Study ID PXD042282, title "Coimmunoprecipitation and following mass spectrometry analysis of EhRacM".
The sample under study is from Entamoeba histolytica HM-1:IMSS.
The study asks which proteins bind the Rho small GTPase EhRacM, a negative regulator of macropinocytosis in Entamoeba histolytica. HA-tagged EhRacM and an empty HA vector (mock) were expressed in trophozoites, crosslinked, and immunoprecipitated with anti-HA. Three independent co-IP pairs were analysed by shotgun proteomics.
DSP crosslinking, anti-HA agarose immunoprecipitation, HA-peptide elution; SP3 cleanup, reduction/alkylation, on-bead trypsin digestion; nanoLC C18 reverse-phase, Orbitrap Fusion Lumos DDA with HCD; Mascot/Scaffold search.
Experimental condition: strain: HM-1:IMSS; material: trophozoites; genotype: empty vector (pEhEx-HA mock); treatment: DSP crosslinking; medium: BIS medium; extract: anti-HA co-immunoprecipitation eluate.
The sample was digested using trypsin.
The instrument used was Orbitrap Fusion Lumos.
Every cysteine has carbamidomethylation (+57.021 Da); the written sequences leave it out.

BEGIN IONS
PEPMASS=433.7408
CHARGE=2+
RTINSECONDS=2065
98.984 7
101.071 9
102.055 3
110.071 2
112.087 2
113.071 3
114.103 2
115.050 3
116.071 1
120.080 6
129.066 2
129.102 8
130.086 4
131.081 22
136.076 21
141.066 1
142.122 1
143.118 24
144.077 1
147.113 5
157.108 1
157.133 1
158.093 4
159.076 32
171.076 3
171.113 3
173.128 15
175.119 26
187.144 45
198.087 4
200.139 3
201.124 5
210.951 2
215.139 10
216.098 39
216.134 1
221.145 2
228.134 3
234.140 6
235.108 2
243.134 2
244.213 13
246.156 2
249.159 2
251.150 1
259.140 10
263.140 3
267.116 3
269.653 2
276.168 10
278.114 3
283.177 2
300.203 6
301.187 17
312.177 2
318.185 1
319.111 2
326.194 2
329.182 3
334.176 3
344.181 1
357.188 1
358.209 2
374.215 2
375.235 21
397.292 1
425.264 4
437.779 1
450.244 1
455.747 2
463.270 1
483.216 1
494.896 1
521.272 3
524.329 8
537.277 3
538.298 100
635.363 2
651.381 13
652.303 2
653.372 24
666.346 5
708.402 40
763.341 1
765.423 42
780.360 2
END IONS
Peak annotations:
m/z 112.087: imm R-NH3
m/z 115.050: int(GG)
m/z 131.081: a2+
m/z 136.076: imm Y
m/z 141.066: b2-H2O+
m/z 143.118: int(GI-CO)
m/z 157.108: y1-H2O+
m/z 158.093: y1-NH3+
m/z 159.076: b2+
m/z 171.113: int(GI)
m/z 173.128: int(VT-CO)
m/z 175.119: y1+
m/z 198.087: b3-H2O+
m/z 201.124: int(VT)
m/z 216.098: b3+
m/z 228.134: int(GGI)
m/z 259.140: y2-NH3+
m/z 263.140: int(YV)
m/z 269.653: y4++
m/z 276.168: y2+
m/z 301.187: a4+
m/z 326.194: y5++
m/z 329.182: b4+
m/z 334.176: int(GIY)
m/z 358.209: y3-NH3+
m/z 374.215: y7-H2O++
m/z 375.235: y3+
m/z 521.272: y4-NH3+
m/z 538.298: y4+
m/z 651.381: y5+
m/z 708.402: y6+
m/z 765.423: y7+
Putative peptide: TGGIYVTR (prob. 0.99)
Mods: none | Theoretical neutral mass: 865.4658 Da | Error: +1.5 ppm | Matched intensity: 68% | Backbone bonds with an ion: 7 of 7 | Source protein: glutamine--tRNA ligase (EHI_062700, C4M1P6) | Species: Entamoeba histolytica